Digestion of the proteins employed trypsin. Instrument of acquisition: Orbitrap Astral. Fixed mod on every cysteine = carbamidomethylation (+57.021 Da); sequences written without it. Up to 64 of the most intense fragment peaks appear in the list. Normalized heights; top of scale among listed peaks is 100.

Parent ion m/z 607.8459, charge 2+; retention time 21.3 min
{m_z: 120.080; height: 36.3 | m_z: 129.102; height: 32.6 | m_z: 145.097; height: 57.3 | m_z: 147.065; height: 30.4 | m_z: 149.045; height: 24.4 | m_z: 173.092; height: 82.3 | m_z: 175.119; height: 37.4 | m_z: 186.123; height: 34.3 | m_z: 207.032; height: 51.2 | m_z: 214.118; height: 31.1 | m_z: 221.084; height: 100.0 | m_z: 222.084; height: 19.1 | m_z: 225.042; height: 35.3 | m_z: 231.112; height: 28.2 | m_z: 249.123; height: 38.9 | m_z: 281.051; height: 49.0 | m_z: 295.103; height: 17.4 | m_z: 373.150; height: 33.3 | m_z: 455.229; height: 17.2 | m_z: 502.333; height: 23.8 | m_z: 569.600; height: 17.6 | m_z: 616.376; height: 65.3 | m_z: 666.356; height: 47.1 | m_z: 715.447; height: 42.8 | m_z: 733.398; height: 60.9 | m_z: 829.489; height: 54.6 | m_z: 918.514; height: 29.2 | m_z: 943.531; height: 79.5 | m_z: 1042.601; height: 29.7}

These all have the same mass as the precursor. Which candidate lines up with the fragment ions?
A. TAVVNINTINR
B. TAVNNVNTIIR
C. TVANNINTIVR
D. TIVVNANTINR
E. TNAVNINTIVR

The answer is B.

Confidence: 0.99
Fragment matches:
173.09  b2
943.53  y8
616.38  y5
145.10  a2
829.49  y7
715.45  y6
175.12  y1
1042.60  y9
502.33  y4